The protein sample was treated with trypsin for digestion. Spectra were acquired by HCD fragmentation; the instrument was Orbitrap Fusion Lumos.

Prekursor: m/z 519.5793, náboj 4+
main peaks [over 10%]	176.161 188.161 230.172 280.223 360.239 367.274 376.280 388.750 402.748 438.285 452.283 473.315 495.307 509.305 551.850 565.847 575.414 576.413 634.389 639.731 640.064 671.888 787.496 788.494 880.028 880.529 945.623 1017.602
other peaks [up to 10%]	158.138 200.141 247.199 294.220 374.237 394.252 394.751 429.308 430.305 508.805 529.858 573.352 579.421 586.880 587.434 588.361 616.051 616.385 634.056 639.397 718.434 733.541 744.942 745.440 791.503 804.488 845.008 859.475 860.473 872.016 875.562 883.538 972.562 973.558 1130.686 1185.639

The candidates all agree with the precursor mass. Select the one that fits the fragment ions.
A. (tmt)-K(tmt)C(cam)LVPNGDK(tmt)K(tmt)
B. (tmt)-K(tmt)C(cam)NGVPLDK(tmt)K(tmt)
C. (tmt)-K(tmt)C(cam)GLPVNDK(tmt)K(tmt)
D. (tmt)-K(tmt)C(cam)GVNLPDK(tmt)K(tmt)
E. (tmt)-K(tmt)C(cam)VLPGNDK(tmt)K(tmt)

Chosen: D ((tmt)-K(tmt)C(cam)GVNLPDK(tmt)K(tmt)).

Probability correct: 0.99
Interpreted peaks: y1 376.280 | y2 733.541 | y2 2+ 367.274 | y4 945.623 | y4 2+ 473.315 | y5 2+ 529.858 | y6 2+ 586.880 | y9 2+ 744.942 | b1 587.434 | b1 2+ 294.220 | b2 2+ 374.237 | b3 804.488 | b3 2+ 402.748 | b4 2+ 452.283 | b5 1017.602 | b5 2+ 509.305 | b6 1130.686 | b6 2+ 565.847 | b8 2+ 671.888 | whole tag 230.172 | y9 2+ isotope 745.440